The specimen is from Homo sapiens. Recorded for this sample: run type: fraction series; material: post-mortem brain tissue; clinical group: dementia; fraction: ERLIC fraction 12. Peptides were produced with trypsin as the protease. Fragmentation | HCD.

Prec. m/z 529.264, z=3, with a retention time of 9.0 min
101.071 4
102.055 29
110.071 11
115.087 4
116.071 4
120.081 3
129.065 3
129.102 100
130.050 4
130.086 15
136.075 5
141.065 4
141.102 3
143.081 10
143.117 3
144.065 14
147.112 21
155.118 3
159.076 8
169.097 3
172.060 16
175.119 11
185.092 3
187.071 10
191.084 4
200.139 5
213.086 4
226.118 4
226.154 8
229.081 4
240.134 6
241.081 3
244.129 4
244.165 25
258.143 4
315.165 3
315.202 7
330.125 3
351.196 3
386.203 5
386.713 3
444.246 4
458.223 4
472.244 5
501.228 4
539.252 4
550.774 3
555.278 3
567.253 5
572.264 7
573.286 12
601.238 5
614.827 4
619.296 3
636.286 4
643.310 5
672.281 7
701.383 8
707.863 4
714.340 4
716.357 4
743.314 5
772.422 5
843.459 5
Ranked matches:
1. [Acetyl]-EGEKDAAAAKEEAPK [very high]
Mods: acetylation on the N-terminus | Chemical formula: C66H108N18O27 | Monoisotopic mass: 1584.7631 Da | Backbone bonds with an ion: 14 of 14 | Protein match: Brain acid soluble protein 1 (BASP1, P80723) | Position in protein: 70-84 | Species: Homo sapiens | Order not shown by the fragments: none
Peak identities:
147.112 → y1 +K
244.165 → y2 +P
315.202 → y3 +A
444.246 → y4 +E
573.286 → y5 +E
701.383 → y6 +K
351.196 → y6++
772.422 → y7 +A
386.713 → y7++
843.459 → y8 +A
550.774 → y11++ +DAA
614.827 → y12++ +K
707.863 → y14++ +GE
472.244 → y14+++
172.060 → b1 +[Acetyl]-E
229.081 → b2 +G
601.238 → b5 +EKD
672.281 → b6 +A
743.314 → b7 +A
636.286 → b12++
129.102 → y1-H2O
130.086 → y1-NH3
226.154 → y2-H2O
555.278 → y5-H2O
144.065 → a1
330.125 → a3
315.165 → int. GEK
386.203 → int. KDAA
458.223 → int. AKEE
102.055 → imm. E